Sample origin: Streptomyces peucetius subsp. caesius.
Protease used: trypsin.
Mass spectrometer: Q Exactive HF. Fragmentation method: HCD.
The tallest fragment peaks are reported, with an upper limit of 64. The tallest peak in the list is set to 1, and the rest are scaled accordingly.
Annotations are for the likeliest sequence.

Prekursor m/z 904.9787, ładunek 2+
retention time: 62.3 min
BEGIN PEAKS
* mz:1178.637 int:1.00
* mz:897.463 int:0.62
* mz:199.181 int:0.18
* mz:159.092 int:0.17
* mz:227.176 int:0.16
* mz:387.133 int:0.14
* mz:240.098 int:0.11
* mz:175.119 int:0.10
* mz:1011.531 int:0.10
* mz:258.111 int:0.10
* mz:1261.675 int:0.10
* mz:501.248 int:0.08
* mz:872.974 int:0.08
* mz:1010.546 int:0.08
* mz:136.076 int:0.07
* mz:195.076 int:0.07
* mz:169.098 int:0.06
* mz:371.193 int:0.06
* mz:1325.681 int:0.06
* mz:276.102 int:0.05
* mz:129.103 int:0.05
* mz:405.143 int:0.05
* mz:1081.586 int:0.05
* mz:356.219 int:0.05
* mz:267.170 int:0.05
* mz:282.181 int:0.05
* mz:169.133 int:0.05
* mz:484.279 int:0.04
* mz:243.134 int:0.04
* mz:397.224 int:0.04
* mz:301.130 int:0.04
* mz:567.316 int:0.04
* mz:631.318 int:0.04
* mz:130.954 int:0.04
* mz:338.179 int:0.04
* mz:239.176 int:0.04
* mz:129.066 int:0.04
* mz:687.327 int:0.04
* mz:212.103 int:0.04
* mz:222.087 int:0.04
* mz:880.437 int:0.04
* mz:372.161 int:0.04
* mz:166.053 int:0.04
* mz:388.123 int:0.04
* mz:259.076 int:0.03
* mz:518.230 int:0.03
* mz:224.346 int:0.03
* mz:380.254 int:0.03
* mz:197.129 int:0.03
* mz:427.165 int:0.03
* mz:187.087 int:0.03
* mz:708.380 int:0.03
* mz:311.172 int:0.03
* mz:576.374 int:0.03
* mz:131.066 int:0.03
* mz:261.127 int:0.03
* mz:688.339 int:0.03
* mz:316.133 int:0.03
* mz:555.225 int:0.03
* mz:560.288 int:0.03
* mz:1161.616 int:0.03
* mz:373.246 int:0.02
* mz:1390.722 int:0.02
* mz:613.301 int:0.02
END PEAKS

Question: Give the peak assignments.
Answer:
175.119 y1 +R
338.179 y2 +Y
501.248 y3 +Y
687.327 y4 +W
897.463 y6 +PL
1010.546 y7 +I
1081.586 y8 +A
1178.637 y9 +P
1325.681 y10 +M[+15.9949]
227.176 b2 +LL
356.219 b3 +E
484.279 b4 +Q
631.318 b5 +M[+15.9949]
880.437 y6-NH3
1161.616 y9-NH3
1261.675 y10-CH4SO
567.316 b5-CH4SO
613.301 b5-H2O
199.181 a2
872.974 p-CH4SO 2+
169.098 PA internal
240.098 EQ-H2O internal
243.134 LE internal
258.111 EQ internal
276.102 QM[+15.9949] internal
282.181 PAI internal
316.133 M[+15.9949]PA internal
371.193 LEQ internal
387.133 EQM[+15.9949]-H2O internal
397.224 PLW internal
405.143 EQM[+15.9949] internal
518.230 LEQM[+15.9949] internal
560.288 PLWY internal
136.076 imm. Y
159.092 imm. W

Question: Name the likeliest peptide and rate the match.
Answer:
#1 LLEQM[+15.9949]PAIPLWYYR | near certain

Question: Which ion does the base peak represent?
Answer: m/z 1178.637 corresponds to y9, i.e. the last 9 residues (PAIPLWYYR), charge 1+.

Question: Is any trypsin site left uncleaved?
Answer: Missed cleavages: none.

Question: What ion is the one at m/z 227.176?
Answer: Peak m/z 227.176 -> b2: the first 2 residues (LL), charge 1+.

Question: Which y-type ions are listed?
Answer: y1, y2, y3, y4, y6, y7, y8, y9 and y10.